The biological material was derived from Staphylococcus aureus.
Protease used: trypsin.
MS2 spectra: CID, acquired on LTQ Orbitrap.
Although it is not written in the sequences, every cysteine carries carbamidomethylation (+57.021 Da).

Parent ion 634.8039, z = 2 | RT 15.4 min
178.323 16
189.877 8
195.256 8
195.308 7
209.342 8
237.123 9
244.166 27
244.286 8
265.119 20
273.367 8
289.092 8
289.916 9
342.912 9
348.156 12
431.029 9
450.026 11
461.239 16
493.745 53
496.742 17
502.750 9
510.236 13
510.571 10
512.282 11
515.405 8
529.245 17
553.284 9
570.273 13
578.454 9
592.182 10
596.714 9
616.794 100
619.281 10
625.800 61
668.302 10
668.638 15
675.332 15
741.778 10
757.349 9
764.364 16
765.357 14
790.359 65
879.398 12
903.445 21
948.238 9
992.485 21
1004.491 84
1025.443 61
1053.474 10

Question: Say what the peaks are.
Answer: 244.166 y2, 675.332 y6, 790.359 y7, 903.445 y8, 1004.491 y9, 502.750 y9 2+, 265.119 b2, 1025.443 b9, 493.745 y9-H2O 2+, 348.156 b3-H2O, 461.239 b4-H2O, 237.123 a2, 625.800 parent-H2O 2+

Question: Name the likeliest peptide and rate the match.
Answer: YTTIDTQSDPK (high)

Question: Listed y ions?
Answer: y2, y6, y7, y8 and y9.

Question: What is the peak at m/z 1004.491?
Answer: The identity of the m/z 1004.491 peak is y9: the last 9 residues (TIDTQSDPK), charge 1+.